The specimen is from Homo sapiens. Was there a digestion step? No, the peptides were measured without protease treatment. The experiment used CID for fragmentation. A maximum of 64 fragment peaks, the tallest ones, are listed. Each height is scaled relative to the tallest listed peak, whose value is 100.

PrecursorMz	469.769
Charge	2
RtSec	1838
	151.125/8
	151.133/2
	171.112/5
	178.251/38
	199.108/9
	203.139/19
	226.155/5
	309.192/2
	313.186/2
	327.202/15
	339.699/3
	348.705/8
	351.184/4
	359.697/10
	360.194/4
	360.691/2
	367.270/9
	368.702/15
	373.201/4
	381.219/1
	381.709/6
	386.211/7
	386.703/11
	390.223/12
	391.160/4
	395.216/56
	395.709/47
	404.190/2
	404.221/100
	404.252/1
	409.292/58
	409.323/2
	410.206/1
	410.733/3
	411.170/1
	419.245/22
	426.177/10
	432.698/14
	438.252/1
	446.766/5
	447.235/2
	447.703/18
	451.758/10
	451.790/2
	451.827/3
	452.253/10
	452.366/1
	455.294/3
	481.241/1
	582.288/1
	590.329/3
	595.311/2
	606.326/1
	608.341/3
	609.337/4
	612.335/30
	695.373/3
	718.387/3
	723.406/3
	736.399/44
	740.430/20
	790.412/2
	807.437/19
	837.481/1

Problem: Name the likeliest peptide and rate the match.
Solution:
1. TPKPPSQAL	99%

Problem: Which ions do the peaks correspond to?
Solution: [(171.112, "a2"), (199.108, "b2"), (203.139, "y2"), (226.155, "internal PK"), (309.192, "b3-H2O"), (313.186, "y3-H2O"), (327.202, "b3"), (359.697, "b7-H2O++"), (368.702, "b7++"), (395.216, "b8-H2O++"), (395.709, "b8-NH3++"), (404.221, "b8++"), (410.206, "internal PPSQ"), (410.733, "y8-NH3++"), (419.245, "y8++"), (481.241, "internal PPSQA"), (590.329, "b6-H2O"), (595.311, "y6-NH3"), (608.341, "b6"), (612.335, "y6"), (718.387, "b7-H2O"), (723.406, "y7-NH3"), (736.399, "b7"), (740.430, "y7"), (790.412, "b8-NH3"), (807.437, "b8"), (837.481, "y8")]

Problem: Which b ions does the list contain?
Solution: b2, b3, b6, b7 and b8.

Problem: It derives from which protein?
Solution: 1-phosphatidylinositol 4,5-bisphosphate phosphodiesterase beta-1 (PLCB1, Q9NQ66), residues 871 to 879.

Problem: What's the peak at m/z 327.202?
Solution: At m/z 327.202 the ion is b3, which denotes the first 3 residues (TPK), charge 1+.